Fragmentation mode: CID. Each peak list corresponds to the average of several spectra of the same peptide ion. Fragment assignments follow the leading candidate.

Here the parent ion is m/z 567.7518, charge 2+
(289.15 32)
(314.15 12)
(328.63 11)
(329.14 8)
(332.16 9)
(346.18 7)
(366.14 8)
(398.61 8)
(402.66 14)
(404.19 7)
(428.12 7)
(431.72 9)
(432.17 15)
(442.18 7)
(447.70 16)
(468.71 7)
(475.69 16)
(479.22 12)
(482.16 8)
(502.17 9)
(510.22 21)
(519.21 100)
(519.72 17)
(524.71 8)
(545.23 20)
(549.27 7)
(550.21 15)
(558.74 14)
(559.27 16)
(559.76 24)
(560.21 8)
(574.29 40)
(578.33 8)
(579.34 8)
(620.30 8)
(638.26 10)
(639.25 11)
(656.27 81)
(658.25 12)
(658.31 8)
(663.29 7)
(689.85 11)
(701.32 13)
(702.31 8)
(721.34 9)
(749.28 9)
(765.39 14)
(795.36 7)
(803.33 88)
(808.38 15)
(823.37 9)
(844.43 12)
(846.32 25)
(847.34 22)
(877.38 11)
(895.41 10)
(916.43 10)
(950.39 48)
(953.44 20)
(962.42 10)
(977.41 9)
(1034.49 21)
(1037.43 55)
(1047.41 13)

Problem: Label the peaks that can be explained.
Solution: y2 +NR at 289.15; y3 +D at 404.19; y4 +D at 519.21; y5 +H at 656.27; y5^2+ at 328.63; y6 +F at 803.33; y7 +F at 950.39; y7^2+ at 475.69; y8 +S at 1037.43; b3 +PSF at 332.16; b4 +F at 479.22; b7 +HDD at 846.32; y4-NH3 at 502.17; y5-H2O at 638.26; y5-NH3 at 639.25; y8-H2O^2+ at 510.22; b3-H2O at 314.15; precursor-H2O^2+ at 558.74; HDDN internal at 482.16; y5^2+ 13C at 329.14; b7 13C at 847.34

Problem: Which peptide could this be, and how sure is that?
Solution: PSFFHDDNR (confident)

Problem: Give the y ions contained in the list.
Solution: y2, y3, y4, y5, y6, y7 and y8.

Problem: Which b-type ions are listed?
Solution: b3, b4 and b7.

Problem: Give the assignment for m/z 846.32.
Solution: Assignment for m/z 846.32: b7, i.e. the first 7 residues (PSFFHDD), charge 1+.